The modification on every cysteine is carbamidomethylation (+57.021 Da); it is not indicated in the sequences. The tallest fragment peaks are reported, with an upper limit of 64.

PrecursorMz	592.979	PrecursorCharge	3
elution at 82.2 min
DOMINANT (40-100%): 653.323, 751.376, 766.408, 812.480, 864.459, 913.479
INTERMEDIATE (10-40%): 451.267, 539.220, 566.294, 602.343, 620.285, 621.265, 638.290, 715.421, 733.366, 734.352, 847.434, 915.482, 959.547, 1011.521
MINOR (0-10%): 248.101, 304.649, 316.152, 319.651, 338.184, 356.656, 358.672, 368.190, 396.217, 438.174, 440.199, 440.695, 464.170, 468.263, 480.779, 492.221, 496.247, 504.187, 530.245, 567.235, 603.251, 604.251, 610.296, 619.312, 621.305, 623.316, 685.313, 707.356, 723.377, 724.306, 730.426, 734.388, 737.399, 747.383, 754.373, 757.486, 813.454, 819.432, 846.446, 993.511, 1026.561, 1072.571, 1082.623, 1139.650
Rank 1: QGDHTVLLFISDIYR
How sure: 99%
Calculated mass: 1775.9206 Da; Share of listed intensity explained: 63%; Bond coverage: 10 of 14
Peak assignments: 653.323 y5; 766.408 y6; 751.376 b7; 913.479 y7; 864.459 b8; 566.294 y4; 638.290 b6; 451.267 y3; 734.352 b7-NH3; 621.265 b6-NH3; 539.220 b5; 1011.521 b9; 733.366 b7-H2O; 847.434 b8-NH3; 620.285 b6-H2O; 1026.561 y8; 846.446 b8-H2O; 338.184 y2; 438.174 b4; 610.296 a6; 316.152 ISD internal; 993.511 b9-H2O; 1139.650 y9; 723.377 a7; 319.651 b6 2+

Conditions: The sample comes from Adineta vaga. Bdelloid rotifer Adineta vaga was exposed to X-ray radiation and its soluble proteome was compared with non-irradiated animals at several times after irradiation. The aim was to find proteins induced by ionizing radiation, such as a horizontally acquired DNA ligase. The sample: material: whole animal soluble protein extract. The sample was digested using trypsin. Spectrometer: timsTOF Pro.